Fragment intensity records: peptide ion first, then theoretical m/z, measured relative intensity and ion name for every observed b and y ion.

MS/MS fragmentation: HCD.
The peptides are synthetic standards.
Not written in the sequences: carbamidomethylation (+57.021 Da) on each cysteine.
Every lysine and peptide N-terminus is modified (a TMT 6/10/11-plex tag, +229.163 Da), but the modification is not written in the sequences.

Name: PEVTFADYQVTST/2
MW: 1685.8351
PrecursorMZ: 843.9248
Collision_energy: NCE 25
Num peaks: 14
207.098 7 y2
308.145 9 y3
407.214 5 y4
456.266 3 b2
535.272 2 y5
555.334 12 b3
656.382 17 b4
803.450 19 b5
874.487 27 b6
989.514 100 b7
1152.578 31 b8
1280.636 33 b9
1379.704 25 b10
1480.752 3 b11

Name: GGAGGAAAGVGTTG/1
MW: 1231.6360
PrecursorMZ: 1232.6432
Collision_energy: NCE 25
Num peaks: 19
287.192 4 b1
344.213 4 b2
415.250 12 b3
472.272 9 b4
491.246 3 y6
529.293 9 b5
562.283 3 y7
600.330 36 b6
633.320 2 y8
671.367 55 b7
742.405 73 b8
799.426 37 b9
818.400 3 y11
889.437 2 y12
898.494 100 b10
946.459 4 y13
955.516 23 b11
1056.564 30 b12
1157.611 26 b13

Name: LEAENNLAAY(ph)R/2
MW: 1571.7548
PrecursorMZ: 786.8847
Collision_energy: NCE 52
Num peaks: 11
175.119 91 y1
343.254 65 b1
418.149 13 y2
472.297 100 b2
489.186 12 y3
543.334 43 b3
551.240 3 y9^2
560.223 11 y4
672.377 54 b4
786.419 33 b5
900.462 21 b6